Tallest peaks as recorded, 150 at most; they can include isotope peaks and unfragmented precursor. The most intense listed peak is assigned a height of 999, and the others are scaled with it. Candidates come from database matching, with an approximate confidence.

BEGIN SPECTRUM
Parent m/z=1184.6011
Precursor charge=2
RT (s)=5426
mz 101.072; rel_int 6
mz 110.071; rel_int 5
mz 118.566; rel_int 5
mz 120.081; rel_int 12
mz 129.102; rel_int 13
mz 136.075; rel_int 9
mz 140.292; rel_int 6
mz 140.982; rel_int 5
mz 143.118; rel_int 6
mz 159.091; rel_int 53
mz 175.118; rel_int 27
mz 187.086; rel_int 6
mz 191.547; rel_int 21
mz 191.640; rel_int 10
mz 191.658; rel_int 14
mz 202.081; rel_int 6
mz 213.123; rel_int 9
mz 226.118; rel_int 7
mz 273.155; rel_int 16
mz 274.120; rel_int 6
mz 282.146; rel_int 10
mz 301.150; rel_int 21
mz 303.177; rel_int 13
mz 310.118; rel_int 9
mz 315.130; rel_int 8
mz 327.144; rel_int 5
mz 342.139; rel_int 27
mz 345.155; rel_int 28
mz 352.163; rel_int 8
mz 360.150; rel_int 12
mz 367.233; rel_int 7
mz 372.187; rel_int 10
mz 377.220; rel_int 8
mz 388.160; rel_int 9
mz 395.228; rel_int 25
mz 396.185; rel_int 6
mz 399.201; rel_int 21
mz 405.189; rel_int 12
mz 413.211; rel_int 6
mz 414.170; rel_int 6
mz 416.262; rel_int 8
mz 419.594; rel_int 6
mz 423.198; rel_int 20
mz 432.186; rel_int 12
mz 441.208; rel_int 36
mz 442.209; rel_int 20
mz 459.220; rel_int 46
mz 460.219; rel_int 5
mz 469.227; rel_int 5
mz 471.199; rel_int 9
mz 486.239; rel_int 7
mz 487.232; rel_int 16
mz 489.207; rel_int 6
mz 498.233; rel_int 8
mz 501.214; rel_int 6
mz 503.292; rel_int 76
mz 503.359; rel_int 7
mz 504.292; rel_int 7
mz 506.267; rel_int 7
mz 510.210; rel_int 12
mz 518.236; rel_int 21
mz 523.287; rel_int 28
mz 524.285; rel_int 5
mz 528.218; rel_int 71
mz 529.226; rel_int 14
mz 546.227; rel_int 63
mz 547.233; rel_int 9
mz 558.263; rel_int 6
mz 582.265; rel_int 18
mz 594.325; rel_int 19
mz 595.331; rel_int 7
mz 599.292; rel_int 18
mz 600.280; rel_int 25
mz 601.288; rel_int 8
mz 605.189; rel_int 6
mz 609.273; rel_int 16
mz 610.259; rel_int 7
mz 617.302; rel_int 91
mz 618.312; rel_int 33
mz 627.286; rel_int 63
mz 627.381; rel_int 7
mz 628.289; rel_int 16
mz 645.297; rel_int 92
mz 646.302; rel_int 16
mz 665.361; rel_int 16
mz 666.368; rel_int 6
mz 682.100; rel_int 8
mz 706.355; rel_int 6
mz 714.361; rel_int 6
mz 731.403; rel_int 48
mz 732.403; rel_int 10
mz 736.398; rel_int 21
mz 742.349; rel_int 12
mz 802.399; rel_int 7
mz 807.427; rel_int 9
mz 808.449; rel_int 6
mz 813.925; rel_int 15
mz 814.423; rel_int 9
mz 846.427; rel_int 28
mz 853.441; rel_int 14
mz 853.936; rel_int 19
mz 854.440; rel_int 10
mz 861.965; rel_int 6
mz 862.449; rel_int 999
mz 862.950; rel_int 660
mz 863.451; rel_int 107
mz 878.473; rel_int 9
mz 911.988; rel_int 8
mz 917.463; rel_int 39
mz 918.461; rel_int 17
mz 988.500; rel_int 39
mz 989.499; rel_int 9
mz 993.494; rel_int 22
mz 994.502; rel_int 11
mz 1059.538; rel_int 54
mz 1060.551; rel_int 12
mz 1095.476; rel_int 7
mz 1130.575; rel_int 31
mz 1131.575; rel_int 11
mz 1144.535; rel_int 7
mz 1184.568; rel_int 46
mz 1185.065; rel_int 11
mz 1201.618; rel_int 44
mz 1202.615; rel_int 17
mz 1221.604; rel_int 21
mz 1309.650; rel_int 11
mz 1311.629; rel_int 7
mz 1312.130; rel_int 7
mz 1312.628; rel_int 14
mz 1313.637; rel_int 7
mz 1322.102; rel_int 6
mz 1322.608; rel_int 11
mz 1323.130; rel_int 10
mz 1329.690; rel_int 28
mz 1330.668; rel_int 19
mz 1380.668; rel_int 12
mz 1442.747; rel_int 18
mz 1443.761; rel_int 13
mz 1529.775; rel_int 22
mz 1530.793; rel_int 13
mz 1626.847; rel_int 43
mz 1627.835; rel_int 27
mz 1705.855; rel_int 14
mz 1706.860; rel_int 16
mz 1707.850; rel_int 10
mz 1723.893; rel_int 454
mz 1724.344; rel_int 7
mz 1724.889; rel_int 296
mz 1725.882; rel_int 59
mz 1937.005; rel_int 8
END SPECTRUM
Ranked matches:
1. SAWSGGVPPSLQAAAAADLDSLQR: secure
Molecular formula: C102H162N30O35
Theoretical neutral mass: 2367.1819 Da
Precursor mass error: +2.4 ppm
Explained intensity: 80%
Measured neutral mass: 2367.188 Da
Residues whose order the peaks leave open: S1-W3, L11-Q12
Matched peaks:
- 175.12: y1+
- 303.18: y2+
- 416.26: y3+
- 503.29: y4+
- 618.31: y5+
- 731.40: y6+
- 846.43: y7+
- 917.46: y8+
- 988.50: y9+
- 1059.54: y10+
- 1130.58: y11+
- 1201.62: y12+
- 1442.75: y14+
- 1529.78: y15+
- 1626.85: y16+
- 813.93: y16++
- 1723.89: y17+
- 862.45: y17++
- 911.99: y18++
- 1937.01: y20+
- 345.16: b3+
- 432.19: b4+
- 489.21: b5+
- 546.23: b6+
- 645.30: b7+
- 742.35: b8+
- 1309.65: b14+
- 1706.86: y17-NH3+
- 853.44: y17-H2O++
- 853.94: y17-NH3++
- 327.14: b3-H2O+
- 471.20: b5-H2O+
- 528.22: b6-H2O+
- 627.29: b7-H2O+
- 518.24: a6+
- 617.30: a7+
- 202.08: int(SGG)
- 274.12: int(WS)
- 282.15: int(PPS)
- 301.15: int(SGGV)
- 388.16: int(WSGG)
- 395.23: int(PPSL)
- 523.29: int(PPSLQ)
- 594.33: int(PPSLQA)
- 101.07: Imm-Q
- 159.09: Imm-W
- 504.29: y4+ 13C
- 524.29: int(PPSLQ) 13C
- 529.23: b6-H2O+ 13C
- 547.23: b6+ 13C
- 595.33: int(PPSLQA) 13C
- 628.29: b7-H2O+ 13C
- 646.30: b7+ 13C
- 732.40: y6+ 13C
- 814.42: y16++ 13C
- 854.44: y17-NH3++ 13C
- 862.95: y17++ 13C
- 863.45: y17++ 13C2
- 918.46: y8+ 13C
- 989.50: y9+ 13C
- 1131.58: y11+ 13C
- 1202.62: y12+ 13C
- 1443.76: y14+ 13C
- 1707.85: y17-NH3+ 13C
- 1724.89: y17+ 13C
- 1725.88: y17+ 13C2

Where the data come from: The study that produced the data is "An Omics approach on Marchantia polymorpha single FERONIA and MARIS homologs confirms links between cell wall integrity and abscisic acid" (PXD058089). The sample was prepared from Marchantia polymorpha. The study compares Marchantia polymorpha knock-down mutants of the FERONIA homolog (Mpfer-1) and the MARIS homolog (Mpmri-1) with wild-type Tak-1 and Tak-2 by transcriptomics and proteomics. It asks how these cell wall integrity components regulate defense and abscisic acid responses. Experimental condition: run type: fraction series; material: thallus with rhizoids; pooled conditions: Tak-1, Tak-2, Mpfer-1, Mpmri-1; extract: strong cation exchange fractionation; fraction: SCX fraction 8. The protease here was trypsin. Note that the data were acquired on Q Exactive Plus with HCD fragmentation.